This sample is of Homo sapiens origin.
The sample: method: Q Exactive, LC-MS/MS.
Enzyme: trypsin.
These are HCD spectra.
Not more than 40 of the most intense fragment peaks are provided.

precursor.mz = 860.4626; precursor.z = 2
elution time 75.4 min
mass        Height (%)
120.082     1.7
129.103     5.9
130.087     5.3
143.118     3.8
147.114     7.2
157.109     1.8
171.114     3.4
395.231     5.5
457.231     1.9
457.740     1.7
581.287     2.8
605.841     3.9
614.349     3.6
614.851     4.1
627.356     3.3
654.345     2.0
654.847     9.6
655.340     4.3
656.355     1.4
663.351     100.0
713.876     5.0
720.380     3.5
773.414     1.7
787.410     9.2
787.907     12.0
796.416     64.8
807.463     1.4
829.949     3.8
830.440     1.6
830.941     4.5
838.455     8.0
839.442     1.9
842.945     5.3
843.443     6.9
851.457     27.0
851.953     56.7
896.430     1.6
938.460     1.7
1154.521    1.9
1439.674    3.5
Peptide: RTNQRGAEILADTFK, 99%
Formula: C73H122N24O24; Calculated mass: 1718.9064 Da; Mass error: +2.5 ppm; Share of listed intensity explained: 66%; Bonds covered: 7 of 14; Protein's organism: Homo sapiens; Measured neutral mass: 1718.911 Da
Peak assignments: 147.114 -> y1, 395.231 -> y3, 581.287 -> y5, 807.463 -> y7, 656.355 -> b5, 457.231 -> b8(2+), 605.841 -> b11(2+), 663.351 -> b12(2+), 713.876 -> b13(2+), 787.410 -> b14(2+), 129.103 -> y1-H2O, 130.087 -> y1-NH3, 773.414 -> y14-H2O(2+), 896.430 -> b8-NH3, 654.345 -> b12-H2O(2+), 654.847 -> b12-NH3(2+), 851.457 -> parent-H2O(2+), 851.953 -> parent-NH3(2+), 120.082 -> imm. F, 787.907 -> b14(2+) isotope